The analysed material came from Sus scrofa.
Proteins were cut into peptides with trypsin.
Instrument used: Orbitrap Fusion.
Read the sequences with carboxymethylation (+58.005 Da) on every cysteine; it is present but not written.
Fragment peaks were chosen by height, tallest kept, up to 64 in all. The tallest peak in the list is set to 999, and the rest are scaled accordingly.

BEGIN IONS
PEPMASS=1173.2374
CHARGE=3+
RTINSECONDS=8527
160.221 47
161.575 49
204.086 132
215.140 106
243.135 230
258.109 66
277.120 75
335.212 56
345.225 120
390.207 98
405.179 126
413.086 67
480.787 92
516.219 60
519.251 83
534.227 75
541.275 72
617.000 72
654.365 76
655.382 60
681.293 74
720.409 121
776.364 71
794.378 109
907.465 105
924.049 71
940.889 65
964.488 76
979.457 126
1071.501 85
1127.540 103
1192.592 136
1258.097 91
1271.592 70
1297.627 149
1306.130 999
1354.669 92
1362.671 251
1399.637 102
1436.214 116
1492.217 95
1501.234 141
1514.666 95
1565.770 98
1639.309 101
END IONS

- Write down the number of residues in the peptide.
  It contains 30 residues.

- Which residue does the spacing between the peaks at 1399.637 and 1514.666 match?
  The spacing of 115.029 matches aspartate (D), whose residue mass is 115.027.

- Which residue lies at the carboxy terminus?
  Arginine, written R.

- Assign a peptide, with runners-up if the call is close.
  IEFEQFLPMLQAISNNKDQGSYEDFVEGLR (firm, 99%)

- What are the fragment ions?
  345.225 y3, 720.409 y6, 964.488 y8, 1127.540 y9, 1271.592 y11, 1399.637 y12, 1514.666 y13, 979.457 y17++, 1071.501 y19++, 1306.130 y23++, 1362.671 y24++, 1436.214 y25++, 243.135 b2, 390.207 b3, 519.251 b4, 794.378 b6, 907.465 b7, 1297.627 y23-NH3++, 776.364 b6-H2O, 215.140 a2, 258.109 internal-EQ, 277.120 internal-EF, 405.179 internal-FEQ, 654.365 internal-PMLQAI

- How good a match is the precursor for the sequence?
  Calc. m/z 1173.2363, error +0.9 ppm.

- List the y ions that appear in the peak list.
  y3, y6, y8, y9, y11, y12, y13, y17, y19, y23, y24 and y25.

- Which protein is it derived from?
  Myosin light chain 1/3, skeletal muscle isoform (A0A8D2BMX3), residues 230 to 259 (other genes whose proteins hold it: 24).

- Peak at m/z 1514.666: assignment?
  Identity of m/z 1514.666: y13 - the last 13 residues (DQGSYEDFVEGLR), charge 1+.